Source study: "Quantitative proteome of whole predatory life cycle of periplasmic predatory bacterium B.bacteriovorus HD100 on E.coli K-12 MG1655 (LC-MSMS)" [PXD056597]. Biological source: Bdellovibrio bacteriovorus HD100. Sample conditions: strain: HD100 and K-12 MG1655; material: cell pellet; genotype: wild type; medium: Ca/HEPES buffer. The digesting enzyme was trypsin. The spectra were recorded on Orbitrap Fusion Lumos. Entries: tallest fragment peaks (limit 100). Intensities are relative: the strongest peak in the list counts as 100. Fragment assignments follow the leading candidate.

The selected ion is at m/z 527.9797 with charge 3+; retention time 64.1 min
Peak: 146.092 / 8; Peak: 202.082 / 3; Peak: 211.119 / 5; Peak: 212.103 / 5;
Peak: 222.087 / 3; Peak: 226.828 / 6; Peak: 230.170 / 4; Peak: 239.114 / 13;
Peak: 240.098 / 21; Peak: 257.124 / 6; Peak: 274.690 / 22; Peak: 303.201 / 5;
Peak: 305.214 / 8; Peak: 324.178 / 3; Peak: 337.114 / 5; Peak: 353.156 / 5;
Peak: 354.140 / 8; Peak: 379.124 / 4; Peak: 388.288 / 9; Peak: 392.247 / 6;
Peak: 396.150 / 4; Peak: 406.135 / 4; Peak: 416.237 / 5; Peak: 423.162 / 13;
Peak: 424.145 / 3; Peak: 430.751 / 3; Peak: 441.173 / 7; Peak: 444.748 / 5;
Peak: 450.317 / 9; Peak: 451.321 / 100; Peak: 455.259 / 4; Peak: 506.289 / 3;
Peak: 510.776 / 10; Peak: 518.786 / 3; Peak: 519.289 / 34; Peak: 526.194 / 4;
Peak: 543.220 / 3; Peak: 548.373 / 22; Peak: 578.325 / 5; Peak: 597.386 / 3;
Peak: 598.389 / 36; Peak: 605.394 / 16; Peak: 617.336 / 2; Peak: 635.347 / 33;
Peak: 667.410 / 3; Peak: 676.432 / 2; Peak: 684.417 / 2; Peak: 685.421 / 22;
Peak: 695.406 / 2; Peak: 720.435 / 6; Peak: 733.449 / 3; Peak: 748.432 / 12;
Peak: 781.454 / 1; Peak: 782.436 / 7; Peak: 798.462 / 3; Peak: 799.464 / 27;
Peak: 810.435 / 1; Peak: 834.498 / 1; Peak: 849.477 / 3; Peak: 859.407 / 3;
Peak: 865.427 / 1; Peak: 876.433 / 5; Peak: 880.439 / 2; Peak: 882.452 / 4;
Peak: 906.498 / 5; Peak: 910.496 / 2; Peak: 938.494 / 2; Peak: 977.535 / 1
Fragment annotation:
451.321	y1+
548.373	y2+
274.690	y2++
605.394	y3+
303.201	y3++
676.432	y4+
733.449	y5+
834.498	y6+
392.247	b1+
578.325	b2+
635.347	b3+
748.432	b4+
849.477	b5+
906.498	b6+
977.535	b7+
617.336	b3-H2O+
720.435	a4+
305.214	whole tag
Rank 1: (tmtpro)-SWGLTGAGPK(tmtpro)
Confidence: near certain
Share of listed intensity explained: 42%; Backbone bonds with an ion: 9 of 9; Organism: Bdellovibrio bacteriovorus